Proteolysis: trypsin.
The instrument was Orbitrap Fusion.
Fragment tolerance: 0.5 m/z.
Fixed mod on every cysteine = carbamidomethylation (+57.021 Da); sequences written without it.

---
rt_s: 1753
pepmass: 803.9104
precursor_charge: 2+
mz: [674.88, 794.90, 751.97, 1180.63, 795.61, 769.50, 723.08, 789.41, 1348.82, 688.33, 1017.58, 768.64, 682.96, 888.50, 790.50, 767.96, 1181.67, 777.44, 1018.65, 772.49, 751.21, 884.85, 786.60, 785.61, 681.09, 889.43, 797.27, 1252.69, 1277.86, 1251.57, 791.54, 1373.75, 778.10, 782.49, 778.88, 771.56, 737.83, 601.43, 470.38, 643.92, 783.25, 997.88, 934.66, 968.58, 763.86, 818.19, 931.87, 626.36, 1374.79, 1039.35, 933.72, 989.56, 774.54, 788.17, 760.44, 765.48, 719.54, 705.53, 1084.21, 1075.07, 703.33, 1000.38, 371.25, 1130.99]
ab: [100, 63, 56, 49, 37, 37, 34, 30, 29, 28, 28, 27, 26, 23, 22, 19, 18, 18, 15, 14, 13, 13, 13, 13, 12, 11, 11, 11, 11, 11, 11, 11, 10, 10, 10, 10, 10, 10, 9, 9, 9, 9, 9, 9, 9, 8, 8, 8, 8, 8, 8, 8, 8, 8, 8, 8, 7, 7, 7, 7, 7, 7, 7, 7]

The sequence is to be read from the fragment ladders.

Precursor m/z = 803.9104, charge = 2+, neutral mass = 1605.806 Da.

With water plus a proton (19.018) as the starting point, the y ladder from the C-terminus reads:
y? 371.25: +352.23 = unidentified residues
y? 470.38: +99.13 = V
y? 601.43: +131.05 = M
y? 688.33: +86.90 = S
y? 789.41: +101.08 = T
y? 888.50: +99.09 = V
y? 1017.58: +129.08 = E
y? 1180.63: +163.05 = Y
y? 1251.57: +70.94 = A
Final y -> MH+: 355.24 = unidentified residues

From the N-terminus, the b series, with one proton (1.007) as its origin:
b? 719.54: +718.53 = unidentified residues
b? 1373.75: +654.21 = unidentified residues
Last b ion to whole peptide (MH+, less water): 215.05 = a gap (could be K/Q + S, or N + T, in either order)

Across the two ladders, b 1373.75 to the complement of y 371.25: 137.18 = H

The steps fix [355.24]AYEVTSMVH[215.05], where a mass stands for residues that they leave open.

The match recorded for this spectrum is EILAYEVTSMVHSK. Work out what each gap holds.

355.24: EIL, 355.211 by calculation
215.05: SK, 215.127 by calculation
Whole peptide: calculated 1605.807 Da, measured 1605.806.

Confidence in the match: 0.95
Peak labels: y3 = 371.25; y4 = 470.38; y5 = 601.43; y11++ = 626.36; y12++ = 682.96; y6 = 688.33; b6 = 719.54; y7 = 789.41; p-H2O++ = 794.90; y8 = 888.50; y8 iso1 = 889.43; b9-NH3 = 989.56; y9-NH3 = 1000.38; y9 = 1017.58; y9 iso1 = 1018.65; y10 = 1180.63; y10 iso1 = 1181.67; y11 = 1251.57; b12 = 1373.75; b12 iso1 = 1374.79